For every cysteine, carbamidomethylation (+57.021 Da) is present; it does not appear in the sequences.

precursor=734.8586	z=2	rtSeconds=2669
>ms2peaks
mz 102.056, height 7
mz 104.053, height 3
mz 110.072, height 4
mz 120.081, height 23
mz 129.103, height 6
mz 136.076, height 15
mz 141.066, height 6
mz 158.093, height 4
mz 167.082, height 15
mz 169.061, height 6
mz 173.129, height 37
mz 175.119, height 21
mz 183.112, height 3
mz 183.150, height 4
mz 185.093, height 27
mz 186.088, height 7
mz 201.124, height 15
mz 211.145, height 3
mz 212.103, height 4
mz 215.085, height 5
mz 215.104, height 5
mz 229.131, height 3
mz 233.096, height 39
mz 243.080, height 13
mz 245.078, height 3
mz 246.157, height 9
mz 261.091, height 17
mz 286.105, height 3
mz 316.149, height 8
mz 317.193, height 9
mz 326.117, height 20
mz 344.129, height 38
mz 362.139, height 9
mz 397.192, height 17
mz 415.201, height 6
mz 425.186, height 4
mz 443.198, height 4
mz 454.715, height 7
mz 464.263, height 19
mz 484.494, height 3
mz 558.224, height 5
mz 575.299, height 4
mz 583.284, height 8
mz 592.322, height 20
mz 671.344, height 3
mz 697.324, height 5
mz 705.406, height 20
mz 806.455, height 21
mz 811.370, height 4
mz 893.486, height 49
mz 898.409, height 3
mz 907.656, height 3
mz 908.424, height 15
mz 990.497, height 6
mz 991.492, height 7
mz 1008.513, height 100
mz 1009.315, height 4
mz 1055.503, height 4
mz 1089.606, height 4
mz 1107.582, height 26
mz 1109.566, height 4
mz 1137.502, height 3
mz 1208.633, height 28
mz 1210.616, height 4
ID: EMTVDSTLQFAAR (high, 99%)
Calculated monoisotopic mass: 1467.7028 Da | Mass error: -0.1 ppm | Intensity explained: 72% | Backbone bonds with an ion: 11 of 12 | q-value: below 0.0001 | Protein: Ribosome biogenesis protein RLP24 (FUG_LOCUS103927, A0A2H3G515) | Residues: 62-74
Annotated peaks:
* 1008.513 = y9
* 893.486 = y8
* 233.096 = a2
* 344.129 = b3-H2O
* 173.129 = TV-CO internal
* 1208.633 = y11
* 1107.582 = y10
* 120.081 = imm(F)
* 806.455 = y7
* 175.119 = y1
* 592.322 = y5
* 705.406 = y6
* 464.263 = y4
* 261.091 = b2
* 201.124 = TV internal
* 243.080 = b2-H2O
* 317.193 = y3
* 362.139 = b3
* 246.157 = y2
* 316.149 = TVD internal
* 102.056 = a1
* 991.492 = y9-NH3
* 990.497 = y9-H2O
* 558.224 = b5-H2O
* 215.104 = VD internal
* 443.198 = b4-H2O
* 158.093 = y1-NH3
* 575.299 = y5-NH3
* 104.053 = imm(M)
* 229.131 = y2-NH3
* 183.112 = TV-H2O internal

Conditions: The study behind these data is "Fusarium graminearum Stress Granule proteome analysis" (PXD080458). Sample source (organism): Fusarium graminearum. Digestion was done with trypsin. Measured on Q Exactive.